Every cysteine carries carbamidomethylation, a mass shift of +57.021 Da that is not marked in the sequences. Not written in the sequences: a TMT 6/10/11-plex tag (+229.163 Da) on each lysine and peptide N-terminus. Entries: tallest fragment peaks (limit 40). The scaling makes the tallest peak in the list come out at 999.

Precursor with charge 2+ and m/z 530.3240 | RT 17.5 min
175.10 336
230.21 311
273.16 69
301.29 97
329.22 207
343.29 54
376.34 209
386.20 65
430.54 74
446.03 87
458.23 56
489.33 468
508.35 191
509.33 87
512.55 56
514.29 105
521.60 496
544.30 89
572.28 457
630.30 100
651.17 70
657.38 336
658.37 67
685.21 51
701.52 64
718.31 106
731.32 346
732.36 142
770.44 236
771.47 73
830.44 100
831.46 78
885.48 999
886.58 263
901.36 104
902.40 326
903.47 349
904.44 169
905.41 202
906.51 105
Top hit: VTGGLLDR
Conf.: 95%
Chemical formula: C43[13C]4H83N12[15N]O14; Calculated mass: 1058.6287 Da; Precursor error: +4.5 ppm; Share of listed intensity explained: 50%; Bond coverage: 6 of 7; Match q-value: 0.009; From protein: Ankyrin-3 (ANK3, Q12955); Position in protein: 4218-4225; Taxon: Homo sapiens; Order not fixed by the main ion series: none
Peak labels:
175.10 336 y(1)
230.21 311 unassigned
273.16 69 y(2)-NH3
301.29 97 a(1)
329.22 207 b(1)
343.29 54 unassigned
376.34 209 unassigned
386.20 65 y(3)-NH3
430.54 74 unassigned
446.03 87 unassigned
458.23 56 unassigned
489.33 468 unassigned
508.35 191 unassigned
509.33 87 unassigned
512.55 56 unassigned
514.29 105 unassigned
521.60 496 parent-H2O(2+)
544.30 89 b(4)
572.28 457 unassigned
630.30 100 y(6)
651.17 70 unassigned
657.38 336 b(5)
658.37 67 b(5) isotope
685.21 51 unassigned
701.52 64 unassigned
718.31 106 unassigned
731.32 346 y(7)
732.36 142 y(7) isotope
770.44 236 b(6)
771.47 73 b(6) isotope
830.44 100 unassigned
831.46 78 unassigned
885.48 999 b(7)
886.58 263 b(7) isotope
901.36 104 unassigned
902.40 326 unassigned
903.47 349 unassigned
904.44 169 unassigned
905.41 202 unassigned
906.51 105 unassigned

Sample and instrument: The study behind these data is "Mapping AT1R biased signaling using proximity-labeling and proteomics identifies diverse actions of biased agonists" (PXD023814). The biological material was derived from Homo sapiens. Recorded for this sample: material: cells (streptavidin-enriched proximity-labeled proteins); genotype: doxycycline-inducible AT1R-APEX overexpression; extract: biotin-streptavidin enrichment; method: TMT multiplexed labeling, Orbitrap. Digestion of the proteins employed trypsin. Fragmentation was carried out by CID. Expect fragment mass errors of up to 0.5 m/z.